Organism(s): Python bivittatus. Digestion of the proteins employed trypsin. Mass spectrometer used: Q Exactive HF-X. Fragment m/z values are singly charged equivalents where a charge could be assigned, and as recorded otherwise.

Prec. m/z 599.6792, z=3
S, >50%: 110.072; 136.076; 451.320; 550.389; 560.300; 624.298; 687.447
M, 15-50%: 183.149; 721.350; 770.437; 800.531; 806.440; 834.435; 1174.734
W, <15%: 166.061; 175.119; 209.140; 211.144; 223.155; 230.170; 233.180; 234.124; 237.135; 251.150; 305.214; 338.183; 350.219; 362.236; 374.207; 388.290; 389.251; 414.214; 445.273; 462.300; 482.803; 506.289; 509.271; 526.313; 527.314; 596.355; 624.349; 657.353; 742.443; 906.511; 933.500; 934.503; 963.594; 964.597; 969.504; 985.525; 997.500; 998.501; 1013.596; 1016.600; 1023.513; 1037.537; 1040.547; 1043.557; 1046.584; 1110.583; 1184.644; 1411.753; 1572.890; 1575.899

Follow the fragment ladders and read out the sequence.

The neutral mass is 1796.016 Da for the 3+ precursor at m/z 599.6792.

Beginning at water plus a proton (19.018), read the y ions from the C-terminus:
y1 451.320: +432.302 = K(+304.21)
y2 550.389: +99.069 = V
y3 687.447: +137.058 = H
y4 800.531: +113.084 = L/I
y5 963.594: +163.063 = Y
Subtracting the last y ion from MH+: 833.43 = a gap, not read here

For the b series, read from the N-terminus and start from a proton (1.007):
b1 362.236: +361.229 = G with the terminal +304.21
b2 509.271: +147.035 = M(+15.99)
b3 624.298: +115.027 = D
b4 721.350: +97.052 = P
b5 834.435: +113.085 = L/I
b6 997.500: +163.065 = Y
b7 1110.583: +113.083 = L/I
How far from the last b ion to MH+ minus water? 668.43 = a gap, not read here

With a calculated mass of 1796.015 Da, [TMTpro]-GM[Oxidation]DPIYLHVK[TMTpro] is the matched peptide. Note that the steps do not separate L from I.

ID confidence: 0.99
Assignments: 110.072 is imm(H); 136.076 is imm(Y); 183.149 is int(PI-CO); 209.140 is int(HV-CO); 211.144 is int(PI); 223.155 is int(LH-CO); 237.135 is int(HV); 251.150 is int(LH); 305.214 is tag ion; 350.219 is int(LHV); 362.236 is b1; 374.207 is int(PIY); 414.214 is int(YLH); 445.273 is b2-CH4SO; 451.320 is y1; 509.271 is b2; 550.389 is y2; 560.300 is b3-CH4SO; 624.298 is b3; 624.349 is int(PIYLH); 657.353 is b4-CH4SO; 687.447 is y3; 721.350 is b4; 770.437 is b5-CH4SO; 800.531 is y4; 806.440 is a5; 834.435 is b5; 933.500 is b6-CH4SO; 963.594 is y5; 969.504 is a6; 997.500 is b6; 1046.584 is b7-CH4SO; 1110.583 is b7